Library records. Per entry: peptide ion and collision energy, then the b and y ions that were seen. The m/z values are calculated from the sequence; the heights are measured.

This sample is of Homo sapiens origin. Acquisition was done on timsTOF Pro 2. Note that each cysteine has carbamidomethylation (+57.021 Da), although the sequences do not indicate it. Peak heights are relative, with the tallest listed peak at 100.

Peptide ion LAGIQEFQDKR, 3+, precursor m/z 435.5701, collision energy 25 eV
242.150 <26> = b3+, 303.214 <100> = y2+, 347.188 <38> = y5++, 418.241 <48> = y3+, 475.738 <52> = y7++
532.280 <35> = y8++, 546.299 <23> = y4+, 560.791 <93> = y9++, 596.309 <91> = y10++, 693.368 <11> = y5+
759.404 <5> = b7+, 822.410 <25> = y6+, 950.469 <60> = y7+, 1063.553 <17> = y8+

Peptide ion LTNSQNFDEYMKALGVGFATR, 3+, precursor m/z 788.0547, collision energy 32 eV
510.303 <42> = y10++, 544.273 <74> = b5+, 551.294 <46> = y5+, 575.824 <41> = y11++, 650.362 <34> = y6+
707.383 <49> = y7+, 721.877 <61> = y13++, 805.384 <59> = b7+, 820.468 <66> = y8+, 828.390 <100> = b14++
852.924 <64> = y15++, 856.901 <45> = b15++, 906.435 <64> = b16++, 909.946 <49> = y16++, 920.411 <19> = b8+
1017.491 <70> = y18++, 1074.513 <45> = y19++, 1125.036 <66> = y20++

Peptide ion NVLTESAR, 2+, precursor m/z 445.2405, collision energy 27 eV
214.119 <10> = b2+, 246.156 <2> = y2+, 327.203 <4> = b3+, 333.188 <5> = y3+, 428.250 <10> = b4+
462.231 <7> = y4+, 563.278 <24> = y5+, 676.362 <100> = y6+, 775.431 <3> = y7+

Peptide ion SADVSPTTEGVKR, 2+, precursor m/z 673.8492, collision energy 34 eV
274.103 <45> = b3+, 373.172 <57> = b4+, 459.304 <44> = y4+, 460.204 <77> = b5+, 588.346 <45> = y5+
689.394 <72> = y6+, 790.442 <61> = y7+, 887.495 <53> = y8+, 974.527 <100> = y9+, 1073.595 <39> = y10+
1172.579 <25> = b12+

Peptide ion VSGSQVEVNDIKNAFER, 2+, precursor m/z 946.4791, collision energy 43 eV
459.220 <16> = b5+, 558.288 <81> = b6+, 636.310 <70> = y5+, 687.331 <68> = b7+, 764.405 <43> = y6+
786.399 <19> = b8+, 877.489 <59> = y7+, 900.442 <48> = b9+, 992.516 <16> = y8+, 1015.469 <32> = b10+
1106.559 <32> = y9+, 1205.627 <62> = y10+, 1256.648 <100> = b12+

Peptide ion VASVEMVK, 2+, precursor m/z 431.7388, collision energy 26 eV
246.181 <14> = y2+, 258.145 <8> = b3+, 377.222 <24> = y3+, 486.256 <19> = b5+, 506.264 <77> = y4+
605.333 <27> = y5+, 617.296 <27> = b6+, 692.365 <100> = y6+, 716.365 <12> = b7+, 763.402 <78> = y7+

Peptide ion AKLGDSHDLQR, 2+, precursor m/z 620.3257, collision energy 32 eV
303.178 <19> = y2+, 313.223 <34> = b3+, 416.262 <66> = y3+, 485.272 <50> = b5+, 531.289 <47> = y4+
572.304 <28> = b6+, 668.347 <23> = y5+, 709.363 <41> = b7+, 755.379 <61> = y6+, 824.390 <33> = b8+
870.406 <71> = y7+, 927.428 <100> = y8+, 937.474 <39> = b9+, 1040.512 <20> = y9+, 1065.532 <64> = b10+
1168.607 <49> = y10+

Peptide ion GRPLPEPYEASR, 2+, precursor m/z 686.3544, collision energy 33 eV
214.130 <39> = b2+, 424.267 <24> = b4+, 650.362 <30> = b6+, 722.347 <100> = y6+, 851.389 <26> = y7+
910.478 <47> = b8+, 948.442 <23> = y8+, 1039.521 <39> = b9+, 1061.526 <19> = y9+, 1158.579 <29> = y10+
1197.590 <19> = b11+

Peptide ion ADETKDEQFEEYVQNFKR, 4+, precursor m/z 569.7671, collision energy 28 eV
282.666 <100> = y4++, 316.114 <34> = b3+, 395.167 <31> = b7++, 396.230 <45> = y6++, 450.282 <86> = y3+
459.196 <38> = b8++, 477.761 <64> = y7++, 532.730 <60> = b9++, 542.283 <24> = y8++, 545.257 <35> = b5+
564.325 <73> = y4+, 597.251 <46> = b10++, 606.804 <52> = y9++, 660.284 <29> = b6+, 680.338 <82> = y10++
692.384 <77> = y5+, 744.367 <49> = y11++, 789.326 <39> = b7+, 791.452 <40> = y6+, 808.889 <27> = y12++
866.402 <47> = y13++, 917.385 <94> = b8+, 930.450 <49> = y14++, 954.516 <32> = y7+, 980.974 <26> = y15++
1064.453 <56> = b9+, 1083.558 <42> = y8+, 1212.601 <14> = y9+

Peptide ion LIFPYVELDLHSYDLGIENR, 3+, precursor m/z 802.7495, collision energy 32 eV
227.175 <31> = b2+, 374.244 <68> = b3+, 471.297 <51> = b4+, 588.310 <99> = y5+, 602.291 <62> = y10++
634.360 <54> = b5+, 658.833 <69> = y11++, 701.394 <49> = y6+, 733.428 <36> = b6+, 772.889 <100> = y13++
816.421 <81> = y7+, 837.410 <64> = y14++, 886.944 <40> = y15++, 968.476 <26> = y16++, 979.484 <23> = y8+
1017.002 <100> = y17++, 1066.516 <21> = y9+, 1090.537 <60> = y18++, 1090.582 <73> = b9+, 1203.575 <61> = y10+